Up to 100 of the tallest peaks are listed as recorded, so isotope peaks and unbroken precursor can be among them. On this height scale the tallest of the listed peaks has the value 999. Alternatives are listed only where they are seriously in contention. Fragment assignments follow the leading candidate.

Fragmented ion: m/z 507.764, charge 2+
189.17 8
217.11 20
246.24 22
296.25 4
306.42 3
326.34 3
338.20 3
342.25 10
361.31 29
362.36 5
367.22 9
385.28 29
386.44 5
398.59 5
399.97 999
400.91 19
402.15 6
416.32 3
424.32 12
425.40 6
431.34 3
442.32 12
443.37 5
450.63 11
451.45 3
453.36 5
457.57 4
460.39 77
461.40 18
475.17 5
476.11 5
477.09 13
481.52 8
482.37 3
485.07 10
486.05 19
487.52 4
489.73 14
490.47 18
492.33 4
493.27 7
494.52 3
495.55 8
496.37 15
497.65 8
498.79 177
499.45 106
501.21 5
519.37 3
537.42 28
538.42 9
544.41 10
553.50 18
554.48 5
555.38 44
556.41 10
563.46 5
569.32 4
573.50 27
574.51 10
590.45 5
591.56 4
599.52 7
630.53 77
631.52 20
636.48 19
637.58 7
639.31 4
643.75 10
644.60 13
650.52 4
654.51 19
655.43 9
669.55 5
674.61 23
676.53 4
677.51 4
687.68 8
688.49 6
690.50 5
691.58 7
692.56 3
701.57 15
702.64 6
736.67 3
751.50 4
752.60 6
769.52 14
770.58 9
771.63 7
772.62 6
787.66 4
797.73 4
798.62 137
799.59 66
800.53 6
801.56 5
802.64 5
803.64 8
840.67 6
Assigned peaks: 217.11 (b2); 246.24 (y2); 361.31 (y3); 362.36 (y3 isotope); 385.28 (b4); 386.44 (b4 isotope); 399.97 (y8++); 460.39 (y4); 461.40 (y4 isotope); 498.79 (parent-H2O++); 537.42 (b6-H2O); 538.42 (b6-H2O isotope); 555.38 (b6); 556.41 (b6 isotope); 573.50 (y5); 574.51 (y5 isotope); 630.53 (y6); 631.52 (y6 isotope); 798.62 (y8); 799.59 (y8 isotope)
Possible peptides:
1. DTPAGLVDAR	99%
Calculated monoisotopic mass: 1013.5142 Da
Cleavages seen: 6 of 9
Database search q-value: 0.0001

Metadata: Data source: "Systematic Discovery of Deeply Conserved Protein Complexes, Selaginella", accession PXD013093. Sampled organism(s): Selaginella moellendorffii. Conditions of this sample: run type: fraction series; material: green tissue; extract: native protein extract, size exclusion chromatography; fraction: SEC fraction 26. Protein digestion was performed with trypsin. The instrument was Orbitrap Fusion Lumos. Low-resolution MS/MS; allow 0.5 m/z on fragment masses.